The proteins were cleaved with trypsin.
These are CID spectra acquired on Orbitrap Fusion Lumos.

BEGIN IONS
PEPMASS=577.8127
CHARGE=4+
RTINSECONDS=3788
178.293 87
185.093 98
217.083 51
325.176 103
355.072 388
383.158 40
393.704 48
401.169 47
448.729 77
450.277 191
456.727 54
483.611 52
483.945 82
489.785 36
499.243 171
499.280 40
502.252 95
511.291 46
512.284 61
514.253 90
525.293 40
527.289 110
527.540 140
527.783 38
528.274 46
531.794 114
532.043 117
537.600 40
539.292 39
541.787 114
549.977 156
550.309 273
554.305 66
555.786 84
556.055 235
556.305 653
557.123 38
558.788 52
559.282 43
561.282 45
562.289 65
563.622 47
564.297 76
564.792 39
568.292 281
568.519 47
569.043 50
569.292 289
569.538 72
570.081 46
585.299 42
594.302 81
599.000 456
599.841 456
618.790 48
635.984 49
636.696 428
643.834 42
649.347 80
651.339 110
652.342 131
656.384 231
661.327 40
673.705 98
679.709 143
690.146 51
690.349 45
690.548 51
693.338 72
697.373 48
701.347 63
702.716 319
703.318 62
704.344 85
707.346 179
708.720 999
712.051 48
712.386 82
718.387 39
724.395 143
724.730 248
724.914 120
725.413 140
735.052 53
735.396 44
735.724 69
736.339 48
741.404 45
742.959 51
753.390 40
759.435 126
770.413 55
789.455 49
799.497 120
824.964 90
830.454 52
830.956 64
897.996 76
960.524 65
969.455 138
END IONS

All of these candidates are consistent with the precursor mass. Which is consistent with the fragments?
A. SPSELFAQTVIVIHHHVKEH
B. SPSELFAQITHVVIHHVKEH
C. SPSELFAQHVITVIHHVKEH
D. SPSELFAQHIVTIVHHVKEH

Result: D, SPSELFAQHIVTIVHHVKEH. Matched b and y fragment ions: 18 for A, 18 for B, 21 for C and 24 for D.

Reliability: almost certain
Identified fragments: 185.09: b2+, 325.18: y5++, 383.16: b4-H2O+, 393.70: y6++, 401.17: b4+, 483.61: y12+++, 483.95: y12+++ isotope, 499.24: b9++, 512.28: y4+, 514.25: b5+, 531.79: y18++++, 532.04: y18++++ isotope, 549.98: y14+++, 550.31: y9++, 555.79: b10++, 556.06: y19++++, 599.00: y15+++, 599.84: y10++, 636.70: y16+++, 649.35: y5+, 656.38: y11++, 661.33: b6+, 679.71: y17+++, 708.72: y18+++, 712.39: b13++, 718.39: b19+++, 724.91: y12++, 725.41: y12++ isotope, 830.45: b15++, 830.96: b15++ isotope, 898.00: y15++